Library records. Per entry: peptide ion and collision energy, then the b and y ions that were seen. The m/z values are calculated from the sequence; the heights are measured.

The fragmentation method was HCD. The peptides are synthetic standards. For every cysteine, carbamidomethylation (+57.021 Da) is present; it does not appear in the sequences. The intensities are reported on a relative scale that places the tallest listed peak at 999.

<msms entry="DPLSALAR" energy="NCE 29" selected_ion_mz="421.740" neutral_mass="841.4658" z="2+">
<masses>175.119 213.087 246.156 326.171 359.240 364.227 413.203 430.277 517.309 630.393</masses>
<heights>110 250 50 100 110 120 30 270 999 460</heights>
<assignment>"y1" "b2" "y2" "b3" "y3" "y7(2+)" "b4" "y4" "y5" "y6"</assignment>
</msms>

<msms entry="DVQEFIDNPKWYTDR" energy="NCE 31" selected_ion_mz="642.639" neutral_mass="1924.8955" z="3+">
<masses>175.119 215.103 290.146 343.161 370.672 391.194 472.204 483.246 540.267 554.257 597.781 619.272 654.323 727.857 732.356 740.336 792.378 847.383 856.407 1079.527 1194.554 1307.638 1454.706</masses>
<heights>110 180 20 120 30 110 100 30 999 280 180 50 30 50 30 410 30 90 30 310 160 20 20</heights>
<assignment>"y1" "b2" "y2" "b3" "y5(2+)" "y3" "b4" "y7(2+)" "y8(2+)" "y4" "y9(2+)" "b5" "y10(2+)" "y11(2+)" "b6" "y5" "y12(2+)" "b7" "y13(2+)" "y8" "y9" "y10" "y11"</assignment>
</msms>

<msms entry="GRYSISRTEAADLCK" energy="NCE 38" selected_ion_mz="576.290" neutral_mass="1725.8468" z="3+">
<masses>147.113 214.130 307.143 410.725 420.228 464.225 525.770 561.289 577.309 596.807 632.322 654.321 664.341 710.863 790.878</masses>
<heights>110 30 110 20 30 10 60 40 10 60 20 999 10 70 20</heights>
<assignment>"y1" "b2" "y2" "b7(2+)" "y3" "b4" "b9(2+)" "b10(2+)" "b5" "b11(2+)" "y11(2+)" "b12(2+)" "b6" "b13(2+)" "b14(2+)"</assignment>
</msms>

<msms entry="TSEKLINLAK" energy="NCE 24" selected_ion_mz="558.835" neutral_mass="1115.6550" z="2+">
<masses>147.113 189.087 218.150 318.130 331.234 393.721 400.274 445.277 446.225 450.263 464.795 485.782 508.311 671.445 672.393 786.436 799.540 899.520 928.583 970.557 1015.615</masses>
<heights>729 350 400 140 140 50 190 430 160 180 649 110 739 999 300 290 549 340 460 599 40</heights>
<assignment>"y1" "b2" "y2" "b3" "y3" "b7(2+)" "y7(2+)" "y4" "b4" "b8(2+)" "y8(2+)" "b9(2+)" "y9(2+)" "y6" "b6" "b7" "y7" "b8" "y8" "b9" "y9"</assignment>
</msms>

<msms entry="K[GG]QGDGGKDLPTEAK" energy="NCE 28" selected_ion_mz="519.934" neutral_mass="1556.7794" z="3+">
<masses>147.113 218.150 273.150 371.204 428.225 450.712 507.254 508.275 543.252 545.293 565.788 594.299 600.274 606.304 657.295 658.328 670.826 773.404 900.417 1013.501</masses>
<heights>220 450 40 260 60 350 220 829 200 639 100 999 60 50 140 260 280 380 60 80</heights>
<assignment>"y1" "y2" "y5(2+)" "b2" "b3" "b8(2+)" "b9(2+)" "y10(2+)" "b4" "y5" "y11(2+)" "y12(2+)" "b5" "b11(2+)" "b6" "y13(2+)" "b12(2+)" "y7" "b8" "b9"</assignment>
</msms>

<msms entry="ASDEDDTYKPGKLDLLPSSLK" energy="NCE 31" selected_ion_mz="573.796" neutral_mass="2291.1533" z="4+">
<masses>147.113 159.076 260.197 266.160 274.103 322.703 347.229 434.261 531.314 553.994 557.348 585.858 592.336 630.679 634.385 644.398 673.693 698.432 712.035 741.046 757.482 779.964 830.488 872.509 888.001 945.515 985.593 1010.036 1067.549 1170.709 1267.762</masses>
<heights>160 430 60 80 30 10 50 50 999 40 30 30 60 150 519 220 230 220 509 410 220 150 180 270 180 350 130 90 10 10 150</heights>
<assignment>"y1" "b2" "y2" "y5(2+)" "b3" "y6(2+)" "y3" "y4" "y5" "y15(3+)" "y10(2+)" "y11(2+)" "y16(3+)" "y17(3+)" "y12(2+)" "y6" "y18(3+)" "y13(2+)" "y19(3+)" "y20(3+)" "y7" "y14(2+)" "y15(2+)" "y8" "y16(2+)" "y17(2+)" "y9" "y18(2+)" "y19(2+)" "y11" "y12"</assignment>
</msms>

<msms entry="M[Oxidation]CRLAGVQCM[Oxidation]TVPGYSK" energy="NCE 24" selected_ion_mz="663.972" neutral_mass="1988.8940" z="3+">
<masses>147.113 234.145 276.145 308.073 353.162 397.208 402.696 449.721 454.230 464.174 466.726 529.736 546.741 551.282 577.258 593.765 620.259 643.299 648.296 650.351 670.783 705.317 707.329 720.317 751.398 804.385 878.885 898.434 932.444 1058.464 1092.475 1186.523 1439.626</masses>
<heights>30 120 20 30 50 20 110 30 30 20 210 210 120 999 50 150 70 70 170 130 110 150 30 90 190 400 20 120 200 170 30 40 20</heights>
<assignment>"y1" "y2" "y5(2+)" "b2" "b6(2+)" "y3" "b7(2+)" "y8(2+)" "y4" "b3" "b8(2+)" "y9(2+)" "b9(2+)" "y5" "b4" "y10(2+)" "b10(2+)" "y11(2+)" "b5" "y6" "b11(2+)" "b6" "y13(2+)" "b12(2+)" "y7" "b7" "b15(2+)" "y8" "b8" "y9" "b9" "y10" "b12"</assignment>
</msms>

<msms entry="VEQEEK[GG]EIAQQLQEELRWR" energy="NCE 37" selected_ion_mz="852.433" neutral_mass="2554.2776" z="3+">
<masses>175.119 229.118 315.695 357.177 361.198 380.217 444.738 486.219 508.767 565.309 615.262 629.339 630.383 693.368 728.886 759.426 770.386 785.428 849.950 888.469 971.019 1016.527 1035.540 1100.061 1129.611 1164.091 1228.612 1257.670 1456.766</masses>
<heights>310 270 70 120 170 20 30 40 60 110 30 130 140 240 849 100 170 859 999 30 539 70 430 440 70 200 90 40 40</heights>
<assignment>"y1" "b2" "y4(2+)" "b3" "y2" "y5(2+)" "y6(2+)" "b4" "y7(2+)" "y8(2+)" "b5" "y9(2+)" "y4" "y10(2+)" "y11(2+)" "y5" "b12(2+)" "y12(2+)" "y13(2+)" "y6" "y14(2+)" "y7" "y15(2+)" "y16(2+)" "y8" "y17(2+)" "y18(2+)" "y9" "y11"</assignment>
</msms>

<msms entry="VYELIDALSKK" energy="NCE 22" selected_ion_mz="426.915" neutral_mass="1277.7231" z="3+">
<masses>147.113 238.166 263.139 273.684 331.198 362.240 387.740 392.182 444.282 475.324 505.266 508.803 546.361 590.335 661.388 733.377 774.472 887.556</masses>
<heights>20 20 180 60 40 80 60 60 140 60 60 769 80 999 180 20 120 80</heights>
<assignment>"y1" "y4(2+)" "b2" "y5(2+)" "y6(2+)" "y3" "y7(2+)" "b3" "y8(2+)" "y4" "b4" "y9(2+)" "y5" "y10(2+)" "y6" "b6" "y7" "y8"</assignment>
</msms>

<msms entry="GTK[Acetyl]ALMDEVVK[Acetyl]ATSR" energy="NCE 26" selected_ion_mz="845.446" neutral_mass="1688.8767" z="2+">
<masses>175.119 262.151 329.182 363.199 400.219 434.236 513.303 604.341 644.344 703.410 759.371 766.411 802.478 888.413 931.521 987.482 1046.548 1086.550 1177.588 1256.656 1290.672 1327.693 1361.709</masses>
<heights>60 140 270 200 390 380 270 410 90 370 20 100 230 40 230 110 759 70 999 40 669 10 450</heights>
<assignment>"y1" "y2" "b3" "y3" "b4" "y4" "b5" "y5" "b6" "y6" "b7" "y13(2+)" "y7" "b8" "y8" "b9" "y9" "b10" "y10" "b11" "y11" "b12" "y12"</assignment>
</msms>

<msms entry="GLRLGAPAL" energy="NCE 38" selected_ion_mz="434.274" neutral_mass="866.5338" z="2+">
<masses>132.102 171.113 203.139 249.163 284.682 300.192 327.214 333.208 440.298 497.319 568.357 665.409 697.436 736.446</masses>
<heights>370 50 50 10 20 120 160 100 30 180 999 50 20 120</heights>
<assignment>"y1" "b2" "y2" "b5(2+)" "b6(2+)" "y3" "b3" "b7(2+)" "b4" "b5" "b6" "b7" "y7" "b8"</assignment>
</msms>

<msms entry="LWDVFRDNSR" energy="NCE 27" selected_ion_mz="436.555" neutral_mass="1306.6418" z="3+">
<masses>175.119 300.171 376.194 397.699 447.233 491.221 504.746 597.786</masses>
<heights>10 50 40 30 200 10 999 799</heights>
<assignment>"y1" "b2" "y3" "y6(2+)" "y7(2+)" "y4" "y8(2+)" "y9(2+)"</assignment>
</msms>